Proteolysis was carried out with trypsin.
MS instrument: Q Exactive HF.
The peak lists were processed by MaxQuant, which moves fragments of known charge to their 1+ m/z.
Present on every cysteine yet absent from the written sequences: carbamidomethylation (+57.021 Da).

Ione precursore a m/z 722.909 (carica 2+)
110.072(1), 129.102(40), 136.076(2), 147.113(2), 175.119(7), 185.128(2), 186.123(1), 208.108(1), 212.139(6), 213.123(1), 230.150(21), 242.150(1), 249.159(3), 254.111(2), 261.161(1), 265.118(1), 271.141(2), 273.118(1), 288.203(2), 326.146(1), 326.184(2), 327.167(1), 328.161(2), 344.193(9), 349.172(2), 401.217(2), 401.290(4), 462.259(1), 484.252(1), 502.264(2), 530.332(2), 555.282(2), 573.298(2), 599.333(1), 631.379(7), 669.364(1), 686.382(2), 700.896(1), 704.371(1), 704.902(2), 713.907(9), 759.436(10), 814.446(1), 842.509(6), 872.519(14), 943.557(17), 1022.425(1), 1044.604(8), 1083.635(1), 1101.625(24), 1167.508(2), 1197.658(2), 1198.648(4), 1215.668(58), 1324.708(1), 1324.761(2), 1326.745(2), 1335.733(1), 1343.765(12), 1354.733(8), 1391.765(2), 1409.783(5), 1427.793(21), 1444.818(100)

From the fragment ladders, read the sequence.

In neutral form, the 2+ precursor at m/z 722.909 has a mass of 1443.803 Da.

Start at 19.018 (water plus a proton) and follow the y series from the C-terminus:
y1 175.119: +156.101 = R
y2 288.203: +113.084 = L/I
y3 401.290: +113.087 = L/I
y4 530.332: +129.042 = E
y5 631.379: +101.047 = T
y6 759.436: +128.057 = Q
y7 872.519: +113.083 = L/I
y8 943.557: +71.038 = A
y9 1044.604: +101.047 = T
y10 1101.625: +57.021 = G
y11 1215.668: +114.043 = N
y12 1343.765: +128.097 = K
What is left from the last y ion to MH+: 101.05 = T

Here is the b series, read from the N-terminus and starting from a proton (1.007):
b2 230.150: +229.143 = a gap (could be K + T, in either order)
b3 344.193: +114.043 = N
b4 401.217: +57.024 = G
b5 502.264: +101.047 = T
b6 573.298: +71.034 = A
b7 686.382: +113.084 = L/I
b8 814.446: +128.064 = Q

So the match is TKNGTALQTELIR, and its mass works out to 1443.805 Da. These steps cannot tell L from I.

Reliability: confident
Peak assignments:
| m/z | ion |
|---|---|
| 1444.82 | precursor |
| 1215.67 | y11 |
| 1101.63 | y10 |
| 230.15 | b2 |
| 943.56 | y8 |
| 872.52 | y7 |
| 1343.77 | y12 |
| 759.44 | y6 |
| 713.91 | precursor-H2O++ |
| 344.19 | b3 |
| 1044.60 | y9 |
| 175.12 | y1 |
| 631.38 | y5 |
| 212.14 | b2-H2O |
| 1198.65 | y11-NH3 |
| 401.29 | y3 |
| 1197.66 | y11-H2O |
| 1326.75 | y12-NH3 |
| 573.30 | b6 |
| 401.22 | b4 |
| 185.13 | AL internal |
| 530.33 | y4 |
| 686.38 | b7 |
| 288.20 | y2 |
| 326.18 | b3-H2O |
| 502.26 | b5 |
| 273.12 | NGT internal |
| 242.15 | LQ internal |
| 213.12 | b2-NH3 |
| 484.25 | b5-H2O |
| 327.17 | b3-NH3 |
| 599.33 | y11-H2O++ |
| 814.45 | b8 |